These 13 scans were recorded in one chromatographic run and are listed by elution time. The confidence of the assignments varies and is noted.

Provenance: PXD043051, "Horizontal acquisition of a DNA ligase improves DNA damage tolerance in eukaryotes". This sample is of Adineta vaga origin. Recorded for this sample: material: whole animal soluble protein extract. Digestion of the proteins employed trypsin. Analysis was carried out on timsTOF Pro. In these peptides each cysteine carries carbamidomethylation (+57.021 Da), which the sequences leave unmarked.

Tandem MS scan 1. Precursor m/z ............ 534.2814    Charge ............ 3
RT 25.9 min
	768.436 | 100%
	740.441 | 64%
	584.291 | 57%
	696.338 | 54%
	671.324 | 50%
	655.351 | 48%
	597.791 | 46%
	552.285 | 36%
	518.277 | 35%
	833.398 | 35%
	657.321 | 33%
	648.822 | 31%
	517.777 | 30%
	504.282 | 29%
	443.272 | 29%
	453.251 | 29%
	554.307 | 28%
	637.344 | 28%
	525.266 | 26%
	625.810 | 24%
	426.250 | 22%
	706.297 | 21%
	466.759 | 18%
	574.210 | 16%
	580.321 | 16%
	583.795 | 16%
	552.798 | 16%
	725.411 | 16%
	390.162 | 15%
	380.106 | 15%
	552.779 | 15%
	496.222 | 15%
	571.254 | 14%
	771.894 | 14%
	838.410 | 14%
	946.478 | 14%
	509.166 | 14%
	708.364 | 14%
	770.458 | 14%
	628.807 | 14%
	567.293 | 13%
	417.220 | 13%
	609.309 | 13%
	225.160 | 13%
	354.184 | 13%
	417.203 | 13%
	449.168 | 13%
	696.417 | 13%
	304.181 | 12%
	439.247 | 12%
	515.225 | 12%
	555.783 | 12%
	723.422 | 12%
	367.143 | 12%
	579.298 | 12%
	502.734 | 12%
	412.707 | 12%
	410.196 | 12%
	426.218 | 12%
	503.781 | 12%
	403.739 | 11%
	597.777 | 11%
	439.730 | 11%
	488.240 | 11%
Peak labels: nothing assigned
Likeliest peptide: unidentified

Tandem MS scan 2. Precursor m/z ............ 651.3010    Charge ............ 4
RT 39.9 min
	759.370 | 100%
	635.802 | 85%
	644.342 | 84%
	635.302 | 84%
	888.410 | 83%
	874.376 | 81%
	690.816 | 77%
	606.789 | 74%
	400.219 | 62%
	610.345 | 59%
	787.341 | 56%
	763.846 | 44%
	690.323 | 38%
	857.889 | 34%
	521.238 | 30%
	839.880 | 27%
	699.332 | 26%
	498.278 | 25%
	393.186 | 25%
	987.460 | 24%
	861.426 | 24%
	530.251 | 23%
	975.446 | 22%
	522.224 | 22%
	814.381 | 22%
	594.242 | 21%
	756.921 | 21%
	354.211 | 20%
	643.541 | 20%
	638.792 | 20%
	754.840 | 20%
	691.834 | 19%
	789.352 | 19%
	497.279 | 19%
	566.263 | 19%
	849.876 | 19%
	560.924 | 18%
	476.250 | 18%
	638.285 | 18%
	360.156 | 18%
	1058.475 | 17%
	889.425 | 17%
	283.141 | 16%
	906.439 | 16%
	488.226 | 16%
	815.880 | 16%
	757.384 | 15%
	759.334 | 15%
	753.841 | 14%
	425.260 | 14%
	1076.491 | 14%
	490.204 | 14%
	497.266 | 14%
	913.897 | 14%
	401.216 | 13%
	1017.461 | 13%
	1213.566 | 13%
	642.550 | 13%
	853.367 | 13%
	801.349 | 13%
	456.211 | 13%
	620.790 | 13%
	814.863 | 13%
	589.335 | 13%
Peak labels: nothing assigned
Likeliest peptide: unknown

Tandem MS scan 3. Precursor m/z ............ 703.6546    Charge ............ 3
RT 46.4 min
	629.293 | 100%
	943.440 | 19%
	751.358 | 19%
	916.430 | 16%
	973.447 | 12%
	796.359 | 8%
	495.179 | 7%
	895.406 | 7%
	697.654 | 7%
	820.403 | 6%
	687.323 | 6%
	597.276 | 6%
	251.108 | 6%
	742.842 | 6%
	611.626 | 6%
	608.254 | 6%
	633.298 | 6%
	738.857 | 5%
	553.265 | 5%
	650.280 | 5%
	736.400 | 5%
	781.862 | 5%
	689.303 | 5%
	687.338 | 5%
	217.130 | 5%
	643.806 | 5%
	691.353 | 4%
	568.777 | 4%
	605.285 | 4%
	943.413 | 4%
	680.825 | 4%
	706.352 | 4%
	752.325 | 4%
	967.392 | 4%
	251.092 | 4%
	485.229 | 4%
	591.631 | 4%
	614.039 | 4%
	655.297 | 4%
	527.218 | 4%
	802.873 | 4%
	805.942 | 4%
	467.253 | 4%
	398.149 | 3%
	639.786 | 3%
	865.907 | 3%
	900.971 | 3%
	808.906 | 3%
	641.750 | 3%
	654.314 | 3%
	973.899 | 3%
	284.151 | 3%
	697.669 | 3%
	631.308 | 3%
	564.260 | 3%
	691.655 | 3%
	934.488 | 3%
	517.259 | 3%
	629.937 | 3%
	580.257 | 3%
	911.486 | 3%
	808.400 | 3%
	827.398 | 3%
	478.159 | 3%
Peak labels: 495.179 is b4, 580.257 is a5, 608.254 is b5, 633.298 is y6, 643.806 is y11++, 687.323 is y12++, 697.654 is p-H2O+++, 742.842 is y13-NH3++, 751.358 is y13++, 796.359 is y7, 973.447 is y17++
Likeliest peptide: YDTDIQSQGK(me)YYTDANGR - 0.35

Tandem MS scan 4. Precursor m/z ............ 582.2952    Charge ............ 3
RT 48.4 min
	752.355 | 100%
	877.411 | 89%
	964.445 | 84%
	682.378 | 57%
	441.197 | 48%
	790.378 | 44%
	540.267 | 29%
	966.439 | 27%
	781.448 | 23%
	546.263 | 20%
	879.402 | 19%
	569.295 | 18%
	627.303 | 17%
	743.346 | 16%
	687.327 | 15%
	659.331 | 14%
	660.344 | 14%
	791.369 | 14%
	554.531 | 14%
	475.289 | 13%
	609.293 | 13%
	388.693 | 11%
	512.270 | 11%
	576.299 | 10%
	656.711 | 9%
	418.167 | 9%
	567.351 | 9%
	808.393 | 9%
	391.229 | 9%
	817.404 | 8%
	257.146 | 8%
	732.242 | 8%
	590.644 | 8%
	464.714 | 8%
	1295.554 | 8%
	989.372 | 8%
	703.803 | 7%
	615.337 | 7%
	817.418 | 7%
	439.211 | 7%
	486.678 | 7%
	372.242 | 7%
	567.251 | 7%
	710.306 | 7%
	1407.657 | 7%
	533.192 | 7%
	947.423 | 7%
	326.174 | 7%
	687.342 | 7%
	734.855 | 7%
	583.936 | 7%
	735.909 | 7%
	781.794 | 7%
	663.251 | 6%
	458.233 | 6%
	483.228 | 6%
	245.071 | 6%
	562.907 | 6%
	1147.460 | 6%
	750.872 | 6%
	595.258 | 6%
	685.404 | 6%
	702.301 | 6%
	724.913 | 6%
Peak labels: 326.174 is int PLD, 391.229 is b7++, 439.211 is y8++, 441.197 is int PLDD, 540.267 is int PLDDV, 567.351 is b5, 576.299 is p-H2O+++, 627.303 is int PLDDVS, 682.378 is b6, 743.346 is b14++, 752.355 is y14++, 781.448 is b7, 790.378 is y7, 877.411 is y8, 947.423 is y9-NH3, 964.445 is y9
Likeliest peptide: LKPLDDVSSM(ox)S(-h2o)DAQLK - 0.15; else LKPLDDVSSM(ox)SD(-h2o)AQLK - 0.10; else LKPLDDVSS(-h2o)M(ox)SDAQLK - 0.10
The doubt is over which residue is modified.

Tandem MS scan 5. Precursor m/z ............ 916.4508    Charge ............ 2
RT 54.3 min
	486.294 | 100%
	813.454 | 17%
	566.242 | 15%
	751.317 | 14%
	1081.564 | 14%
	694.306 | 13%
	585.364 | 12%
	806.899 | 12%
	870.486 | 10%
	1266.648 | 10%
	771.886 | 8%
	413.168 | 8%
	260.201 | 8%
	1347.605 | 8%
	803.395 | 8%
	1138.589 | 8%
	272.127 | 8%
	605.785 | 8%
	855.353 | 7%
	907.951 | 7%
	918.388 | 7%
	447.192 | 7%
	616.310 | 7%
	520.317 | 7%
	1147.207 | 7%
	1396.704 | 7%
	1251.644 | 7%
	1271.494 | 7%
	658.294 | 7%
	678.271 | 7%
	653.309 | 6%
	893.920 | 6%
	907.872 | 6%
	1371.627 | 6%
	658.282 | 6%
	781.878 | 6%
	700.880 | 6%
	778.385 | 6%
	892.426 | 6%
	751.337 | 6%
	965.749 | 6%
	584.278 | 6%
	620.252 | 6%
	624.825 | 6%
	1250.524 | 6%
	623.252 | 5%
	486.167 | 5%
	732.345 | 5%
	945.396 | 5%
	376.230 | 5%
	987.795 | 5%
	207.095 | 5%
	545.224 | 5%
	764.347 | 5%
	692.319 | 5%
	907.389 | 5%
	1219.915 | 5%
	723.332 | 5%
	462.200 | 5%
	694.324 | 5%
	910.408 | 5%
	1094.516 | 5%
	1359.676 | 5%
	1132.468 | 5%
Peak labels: 260.201 is y2, 272.127 is b3-H2O, 462.200 is int FEQG, 486.294 is y4, 566.242 is b5, 585.364 is y5, 624.825 is y12-H2O++, 694.306 is b6, 723.332 is a7, 751.317 is b7, 771.886 is y14++, 806.899 is y15-NH3++, 813.454 is y7, 870.486 is y8, 907.951 is p-NH3++, 945.396 is b9-NH3, 1081.564 is y10, 1138.589 is y11, 1266.648 is y12
Likeliest peptide: TTSFEQGPNGPMVPELK - 0.70; else TTSFEQGPNGPMVPEIK - 0.30
Mass alone cannot separate the I and L versions.

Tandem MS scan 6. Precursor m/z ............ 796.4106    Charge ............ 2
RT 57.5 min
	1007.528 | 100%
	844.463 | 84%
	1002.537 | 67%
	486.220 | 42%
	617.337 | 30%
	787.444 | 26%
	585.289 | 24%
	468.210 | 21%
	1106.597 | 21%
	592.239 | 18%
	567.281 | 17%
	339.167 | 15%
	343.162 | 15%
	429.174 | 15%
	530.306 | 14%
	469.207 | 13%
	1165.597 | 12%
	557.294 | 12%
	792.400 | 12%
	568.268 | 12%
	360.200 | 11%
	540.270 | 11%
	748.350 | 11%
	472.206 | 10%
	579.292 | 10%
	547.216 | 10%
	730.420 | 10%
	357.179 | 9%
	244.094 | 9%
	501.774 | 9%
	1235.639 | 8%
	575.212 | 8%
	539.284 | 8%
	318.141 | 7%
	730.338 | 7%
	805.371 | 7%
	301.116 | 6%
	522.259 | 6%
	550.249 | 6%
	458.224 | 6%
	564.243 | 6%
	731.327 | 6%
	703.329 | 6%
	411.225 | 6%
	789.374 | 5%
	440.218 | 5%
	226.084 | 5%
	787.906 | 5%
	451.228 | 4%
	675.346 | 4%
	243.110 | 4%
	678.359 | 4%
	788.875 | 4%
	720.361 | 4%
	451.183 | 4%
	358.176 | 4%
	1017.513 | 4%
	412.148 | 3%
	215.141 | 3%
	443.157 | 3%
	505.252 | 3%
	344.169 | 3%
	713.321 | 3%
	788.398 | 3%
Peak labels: nothing assigned
Likeliest peptide: unknown

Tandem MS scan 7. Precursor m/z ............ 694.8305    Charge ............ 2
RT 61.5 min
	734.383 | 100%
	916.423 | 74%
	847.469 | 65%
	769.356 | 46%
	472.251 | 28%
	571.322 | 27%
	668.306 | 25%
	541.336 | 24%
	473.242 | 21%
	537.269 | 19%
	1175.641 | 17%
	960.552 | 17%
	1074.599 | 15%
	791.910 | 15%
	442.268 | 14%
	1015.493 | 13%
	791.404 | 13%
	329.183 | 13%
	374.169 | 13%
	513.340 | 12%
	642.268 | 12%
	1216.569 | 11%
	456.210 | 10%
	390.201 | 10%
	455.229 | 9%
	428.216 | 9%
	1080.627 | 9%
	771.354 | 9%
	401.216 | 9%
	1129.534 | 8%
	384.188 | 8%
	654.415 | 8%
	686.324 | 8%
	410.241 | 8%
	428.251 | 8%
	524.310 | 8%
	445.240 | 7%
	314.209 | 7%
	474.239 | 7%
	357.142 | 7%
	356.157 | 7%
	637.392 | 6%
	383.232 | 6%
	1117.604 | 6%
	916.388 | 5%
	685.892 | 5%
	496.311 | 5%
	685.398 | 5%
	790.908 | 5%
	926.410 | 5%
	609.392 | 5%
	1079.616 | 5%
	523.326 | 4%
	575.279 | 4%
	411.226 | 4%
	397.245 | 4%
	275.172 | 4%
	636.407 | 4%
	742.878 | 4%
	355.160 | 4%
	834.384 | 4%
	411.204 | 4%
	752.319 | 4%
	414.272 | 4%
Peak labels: nothing assigned
Likeliest peptide: no confident match

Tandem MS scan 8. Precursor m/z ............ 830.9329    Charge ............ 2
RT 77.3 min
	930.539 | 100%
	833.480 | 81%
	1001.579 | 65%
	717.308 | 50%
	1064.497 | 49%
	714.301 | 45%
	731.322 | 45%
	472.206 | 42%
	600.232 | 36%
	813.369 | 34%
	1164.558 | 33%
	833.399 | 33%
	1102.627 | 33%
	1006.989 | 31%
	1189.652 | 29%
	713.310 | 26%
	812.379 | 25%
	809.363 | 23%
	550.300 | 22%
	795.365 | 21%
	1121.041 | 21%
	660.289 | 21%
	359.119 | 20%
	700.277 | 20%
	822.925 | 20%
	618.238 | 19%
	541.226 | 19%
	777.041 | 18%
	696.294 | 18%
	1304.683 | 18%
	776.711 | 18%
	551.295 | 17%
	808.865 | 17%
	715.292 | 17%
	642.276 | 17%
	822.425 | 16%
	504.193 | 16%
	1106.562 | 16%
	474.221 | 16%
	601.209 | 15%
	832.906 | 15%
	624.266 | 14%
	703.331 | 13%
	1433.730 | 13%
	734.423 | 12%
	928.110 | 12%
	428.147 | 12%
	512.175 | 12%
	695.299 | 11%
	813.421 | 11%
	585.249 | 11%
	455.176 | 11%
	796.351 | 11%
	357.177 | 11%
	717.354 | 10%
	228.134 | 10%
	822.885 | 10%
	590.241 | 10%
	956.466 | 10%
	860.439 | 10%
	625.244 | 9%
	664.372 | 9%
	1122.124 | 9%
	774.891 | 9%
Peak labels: nothing assigned
Likeliest peptide: not identified

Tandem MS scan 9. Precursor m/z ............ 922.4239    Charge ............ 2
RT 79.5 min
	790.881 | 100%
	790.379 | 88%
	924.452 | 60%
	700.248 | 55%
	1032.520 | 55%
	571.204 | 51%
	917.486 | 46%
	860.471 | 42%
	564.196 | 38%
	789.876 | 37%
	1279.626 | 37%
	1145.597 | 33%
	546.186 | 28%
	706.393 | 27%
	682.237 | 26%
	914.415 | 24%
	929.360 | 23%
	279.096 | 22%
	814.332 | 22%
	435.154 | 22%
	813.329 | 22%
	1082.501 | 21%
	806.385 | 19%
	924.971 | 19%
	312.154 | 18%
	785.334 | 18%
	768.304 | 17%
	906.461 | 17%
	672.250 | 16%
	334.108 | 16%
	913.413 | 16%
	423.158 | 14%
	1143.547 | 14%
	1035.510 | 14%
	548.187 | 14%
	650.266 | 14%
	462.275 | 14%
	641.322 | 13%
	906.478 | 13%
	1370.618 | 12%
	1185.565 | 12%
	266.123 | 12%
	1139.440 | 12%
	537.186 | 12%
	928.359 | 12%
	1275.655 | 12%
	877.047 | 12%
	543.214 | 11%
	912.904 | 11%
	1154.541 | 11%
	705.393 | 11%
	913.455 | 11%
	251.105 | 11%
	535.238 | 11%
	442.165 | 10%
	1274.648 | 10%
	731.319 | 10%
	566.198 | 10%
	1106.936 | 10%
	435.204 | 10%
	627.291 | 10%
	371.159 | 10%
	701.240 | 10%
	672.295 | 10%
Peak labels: 334.108 is b3, 371.159 is b4-CH4SO, 435.154 is b4, 546.186 is b5-H2O, 564.196 is b5, 906.461 is y8, 912.904 is p-H2O++, 913.413 is p-H2O++ iso1, 1035.510 is y9, 1279.626 is y11
Likeliest peptide: M(ox)ADTEPFESELLDAMK via the M+1 peak - 0.75

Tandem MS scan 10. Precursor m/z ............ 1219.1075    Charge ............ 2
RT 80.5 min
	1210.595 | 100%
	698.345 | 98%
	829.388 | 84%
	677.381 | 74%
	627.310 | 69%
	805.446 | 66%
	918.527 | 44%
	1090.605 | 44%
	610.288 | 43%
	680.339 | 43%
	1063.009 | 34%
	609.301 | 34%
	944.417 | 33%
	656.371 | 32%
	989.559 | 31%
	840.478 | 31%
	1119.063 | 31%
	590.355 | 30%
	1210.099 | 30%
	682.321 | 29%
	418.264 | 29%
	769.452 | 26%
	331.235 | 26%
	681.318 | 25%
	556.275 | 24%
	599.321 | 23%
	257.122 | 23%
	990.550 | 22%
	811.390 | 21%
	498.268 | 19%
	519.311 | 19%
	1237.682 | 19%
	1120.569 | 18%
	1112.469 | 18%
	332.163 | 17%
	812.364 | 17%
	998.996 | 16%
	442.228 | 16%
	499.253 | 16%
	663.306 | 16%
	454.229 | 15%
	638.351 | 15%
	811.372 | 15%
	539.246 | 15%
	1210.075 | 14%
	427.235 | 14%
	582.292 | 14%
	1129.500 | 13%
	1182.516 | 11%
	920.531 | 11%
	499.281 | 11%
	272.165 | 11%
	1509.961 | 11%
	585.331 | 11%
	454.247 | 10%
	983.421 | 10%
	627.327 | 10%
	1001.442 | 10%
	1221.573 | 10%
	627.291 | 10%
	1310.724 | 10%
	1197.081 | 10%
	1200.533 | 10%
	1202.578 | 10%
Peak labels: 331.235 is y3, 418.264 is y4, 442.228 is b4, 519.311 is y5, 539.246 is b5-NH3, 556.275 is b5, 590.355 is y6, 609.301 is b6-H2O, 610.288 is b6-NH3, 627.310 is b6, 677.381 is y7, 680.339 is b7-H2O, 681.318 is b7-NH3, 698.345 is b7, 805.446 is y8, 811.372 is b8-H2O, 812.364 is b8-NH3, 829.388 is b8, 918.527 is y9, 944.417 is b9, 983.421 is b10-H2O, 989.559 is y10, 1001.442 is b10, 1090.605 is y11, 1112.469 is b11-NH3, 1119.063 is y22++, 1129.500 is b11, 1182.516 is b12-H2O, 1200.533 is b12, 1210.099 is p-H2O++, 1210.595 is p-NH3++, 1237.682 is y12
Likeliest peptide: EALQNAAMN(deam)GQAFTALQSATSALK - 0.95

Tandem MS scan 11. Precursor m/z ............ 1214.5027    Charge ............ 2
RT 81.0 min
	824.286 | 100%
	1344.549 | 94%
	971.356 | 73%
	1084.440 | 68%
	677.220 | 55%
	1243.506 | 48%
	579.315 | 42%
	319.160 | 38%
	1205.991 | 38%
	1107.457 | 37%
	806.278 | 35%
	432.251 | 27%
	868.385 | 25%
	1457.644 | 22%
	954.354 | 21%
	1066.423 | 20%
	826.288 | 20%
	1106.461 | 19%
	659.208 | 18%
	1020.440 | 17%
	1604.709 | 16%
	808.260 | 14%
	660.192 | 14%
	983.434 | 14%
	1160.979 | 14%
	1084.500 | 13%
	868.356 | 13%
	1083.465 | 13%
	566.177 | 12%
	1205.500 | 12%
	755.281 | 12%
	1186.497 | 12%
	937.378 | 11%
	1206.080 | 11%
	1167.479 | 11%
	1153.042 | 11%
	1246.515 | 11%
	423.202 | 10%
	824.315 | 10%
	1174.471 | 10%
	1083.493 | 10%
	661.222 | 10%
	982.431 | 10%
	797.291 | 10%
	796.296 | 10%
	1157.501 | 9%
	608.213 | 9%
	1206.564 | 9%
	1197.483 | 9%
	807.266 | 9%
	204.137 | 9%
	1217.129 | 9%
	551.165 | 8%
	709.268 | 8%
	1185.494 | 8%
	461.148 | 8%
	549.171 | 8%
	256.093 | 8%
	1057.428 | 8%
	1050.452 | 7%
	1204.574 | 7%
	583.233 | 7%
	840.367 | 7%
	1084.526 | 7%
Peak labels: 204.137 is y2, 319.160 is y3, 423.202 is int QFF, 432.251 is y4, 461.148 is int N(deam)GCQ, 579.315 is y5, 583.233 is int CQFF, 659.208 is b6-H2O, 660.192 is b6-NH3, 677.220 is b6, 796.296 is a7, 806.278 is b7-H2O, 807.266 is b7-NH3, 824.286 is b7, 868.385 is y7, 971.356 is b8, 982.431 is y8, 1020.440 is y16++, 1066.423 is b9-H2O, 1083.465 is y9, 1084.440 is b9, 1106.461 is y18++, 1157.501 is a10, 1167.479 is b10-H2O, 1185.494 is b10, 1186.497 is b10 iso1, 1205.500 is p-H2O++, 1205.991 is p-NH3++, 1243.506 is y10, 1344.549 is y11, 1457.644 is y12, 1604.709 is y13
Likeliest peptide: DTN(deam)GCQFFITCTNCEFLDGK - 0.95

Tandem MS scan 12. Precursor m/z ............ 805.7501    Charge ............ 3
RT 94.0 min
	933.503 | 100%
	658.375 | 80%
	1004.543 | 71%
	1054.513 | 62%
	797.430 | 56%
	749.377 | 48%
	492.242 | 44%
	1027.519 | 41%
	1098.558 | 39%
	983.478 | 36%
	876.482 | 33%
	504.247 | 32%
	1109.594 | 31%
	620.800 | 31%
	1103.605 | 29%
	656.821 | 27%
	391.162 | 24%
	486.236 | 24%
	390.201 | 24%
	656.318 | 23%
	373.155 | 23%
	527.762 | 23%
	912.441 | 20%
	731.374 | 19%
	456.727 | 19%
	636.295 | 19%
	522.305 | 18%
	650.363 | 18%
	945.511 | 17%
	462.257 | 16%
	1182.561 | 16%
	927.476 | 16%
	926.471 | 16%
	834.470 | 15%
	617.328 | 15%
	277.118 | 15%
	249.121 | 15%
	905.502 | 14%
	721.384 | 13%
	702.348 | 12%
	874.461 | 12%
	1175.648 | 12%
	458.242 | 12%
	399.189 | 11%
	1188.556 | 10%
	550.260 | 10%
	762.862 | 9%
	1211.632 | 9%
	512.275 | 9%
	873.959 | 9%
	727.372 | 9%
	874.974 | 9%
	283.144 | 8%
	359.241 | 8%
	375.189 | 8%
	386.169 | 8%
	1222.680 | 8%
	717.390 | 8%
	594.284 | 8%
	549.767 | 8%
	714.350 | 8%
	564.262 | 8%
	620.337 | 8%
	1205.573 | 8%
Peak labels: 249.121 is a2, 277.118 is b2, 359.241 is y3, 373.155 is b3-H2O, 391.162 is b3, 486.236 is b4-H2O, 504.247 is b4, 522.305 is y4, 617.328 is b5, 650.363 is y5, 714.350 is b6-NH3, 731.374 is b6, 797.430 is y6, 926.471 is y7, 927.476 is y7 iso1, 1027.519 is y8, 1098.558 is y9, 1211.632 is y10
Likeliest peptide: EFNLLNAQTTALATEFQYAIR via the M+1 peak - 0.90; else EFNLLNAQ(deam)TTALATEFQYAIR - 0.05
A deamidated peptide is hard to tell from a heavier isotope of the unmodified one.

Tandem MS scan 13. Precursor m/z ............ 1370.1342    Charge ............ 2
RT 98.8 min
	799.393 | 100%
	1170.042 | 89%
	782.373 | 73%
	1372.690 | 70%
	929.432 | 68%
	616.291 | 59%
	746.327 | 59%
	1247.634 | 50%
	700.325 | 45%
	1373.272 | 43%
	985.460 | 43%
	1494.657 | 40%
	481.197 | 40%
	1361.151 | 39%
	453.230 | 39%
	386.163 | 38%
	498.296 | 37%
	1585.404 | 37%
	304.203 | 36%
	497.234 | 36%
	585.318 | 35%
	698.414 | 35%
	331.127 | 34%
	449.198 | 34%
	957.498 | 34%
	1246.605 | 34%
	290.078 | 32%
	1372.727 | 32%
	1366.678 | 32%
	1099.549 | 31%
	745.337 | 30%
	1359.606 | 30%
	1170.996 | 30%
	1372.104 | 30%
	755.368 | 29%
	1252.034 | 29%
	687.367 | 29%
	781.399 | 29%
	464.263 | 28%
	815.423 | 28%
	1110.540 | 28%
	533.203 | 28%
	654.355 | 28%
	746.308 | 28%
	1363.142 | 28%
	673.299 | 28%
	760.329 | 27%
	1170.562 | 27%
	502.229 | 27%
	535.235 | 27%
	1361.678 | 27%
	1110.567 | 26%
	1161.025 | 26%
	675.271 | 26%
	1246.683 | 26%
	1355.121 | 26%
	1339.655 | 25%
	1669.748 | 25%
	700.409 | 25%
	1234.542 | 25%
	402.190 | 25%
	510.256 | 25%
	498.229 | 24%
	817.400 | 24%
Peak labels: 453.230 is y3, 481.197 is b5-NH3, 498.229 is b5, 616.291 is y4, 700.325 is b7, 745.337 is y5, 782.373 is b8-NH3, 799.393 is b8, 957.498 is y7, 985.460 is b10, 1161.025 is y20-H2O++, 1170.042 is y20++, 1361.151 is p-H2O++, 1494.657 is y12
Likeliest peptide: ASNQPTTVEGLFSN(deam)GYDLVEYFMR - 0.75